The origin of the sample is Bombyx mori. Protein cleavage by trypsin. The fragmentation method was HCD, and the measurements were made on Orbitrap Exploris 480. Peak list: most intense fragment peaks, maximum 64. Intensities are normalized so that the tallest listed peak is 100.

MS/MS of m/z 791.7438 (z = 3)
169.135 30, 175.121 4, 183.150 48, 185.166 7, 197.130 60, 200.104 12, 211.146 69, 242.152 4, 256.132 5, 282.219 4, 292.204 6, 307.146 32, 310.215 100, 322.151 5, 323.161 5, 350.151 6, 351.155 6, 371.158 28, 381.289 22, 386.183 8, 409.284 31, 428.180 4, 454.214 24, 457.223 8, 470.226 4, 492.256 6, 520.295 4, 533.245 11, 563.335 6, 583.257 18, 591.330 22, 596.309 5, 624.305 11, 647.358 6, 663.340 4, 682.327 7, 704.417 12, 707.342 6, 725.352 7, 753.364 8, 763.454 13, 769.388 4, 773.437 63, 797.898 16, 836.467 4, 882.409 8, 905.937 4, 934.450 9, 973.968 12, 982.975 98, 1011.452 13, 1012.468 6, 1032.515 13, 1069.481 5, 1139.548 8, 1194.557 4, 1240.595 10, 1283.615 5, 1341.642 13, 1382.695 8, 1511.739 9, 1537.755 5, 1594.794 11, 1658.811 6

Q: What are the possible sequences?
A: VPIVPGTDGPVTTKEEAVEFC[+57.0215]K, 99%

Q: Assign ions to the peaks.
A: b3 310.215, y18++ 982.975, internal PI 211.146, b2 197.130, internal PI-CO 183.150, y2 307.146, b4 409.284, a2 169.135, internal PGTD 371.158, y3 454.214, a4 381.289, y4 583.257, y14++ 797.898, y11 1341.642, y19++ 1032.515, y8 1011.452, y18-H2O++ 973.968, y14 1594.794, y10 1240.595, y17++ 934.450, y6 753.364, y9 1139.548, y7 882.409, y5 682.327, b3-H2O 292.204, y13 1537.755, internal PGT 256.132, internal PGTDG 428.180, a3 282.219, y13++ 769.388, y16++ 905.937

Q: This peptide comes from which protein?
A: Pyruvate carboxylase (A0A8R2GAI3), residues 167 to 188 (shared; other genes: 3).

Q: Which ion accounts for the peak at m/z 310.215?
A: The peak at m/z 310.215 comes from b3, that is, the first 3 residues (VPI), charge 1+.

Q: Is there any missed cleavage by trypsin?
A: 1 missed: after K14.